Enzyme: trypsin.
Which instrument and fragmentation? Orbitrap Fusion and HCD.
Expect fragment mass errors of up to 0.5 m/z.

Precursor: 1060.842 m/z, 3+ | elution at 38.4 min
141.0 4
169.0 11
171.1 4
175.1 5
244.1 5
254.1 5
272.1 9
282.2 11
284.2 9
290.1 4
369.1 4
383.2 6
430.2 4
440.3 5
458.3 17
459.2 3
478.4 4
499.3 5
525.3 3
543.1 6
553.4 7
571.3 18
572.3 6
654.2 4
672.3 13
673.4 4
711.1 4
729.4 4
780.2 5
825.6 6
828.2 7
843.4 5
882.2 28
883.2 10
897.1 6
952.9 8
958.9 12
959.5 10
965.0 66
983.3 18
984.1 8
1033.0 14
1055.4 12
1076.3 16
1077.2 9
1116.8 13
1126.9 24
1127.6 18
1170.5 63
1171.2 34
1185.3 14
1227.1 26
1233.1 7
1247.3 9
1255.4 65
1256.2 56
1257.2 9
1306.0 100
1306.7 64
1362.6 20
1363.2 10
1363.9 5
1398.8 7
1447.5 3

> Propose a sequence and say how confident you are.
SSDPALTGLSTSVSDNNFSSEEPSRKNPTR
P(correct): 0.99

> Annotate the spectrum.
y4²⁺ (244.1), y8²⁺ (478.4), y15²⁺ (882.2), y17²⁺ (983.3), y19²⁺ (1076.3), y20²⁺ (1126.9), y21²⁺ (1170.5), y23²⁺ (1255.4), y24²⁺ (1306.0), y25²⁺ (1362.6), b3 (290.1), b5 (458.3), b6 (571.3), b7 (672.3), b8 (729.4), b3-H2O (272.1), b4-H2O (369.1), b5-H2O (440.3), b6-H2O (553.4), b7-H2O (654.2), b5 isotope (459.2), b6 isotope (572.3), b7 isotope (673.4)

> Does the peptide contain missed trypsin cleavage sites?
2, on the C-terminal side of R25 and K26.

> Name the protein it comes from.
Partitioning defective 3 homolog (Pard3, Q99NH2), residues 143 to 172.

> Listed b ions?
b3, b5, b6, b7 and b8.

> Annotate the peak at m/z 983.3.
Ion y17²⁺ is the peak at m/z 983.3: the last 17 residues (SDNNFSSEEPSRKNPTR), charge 2+.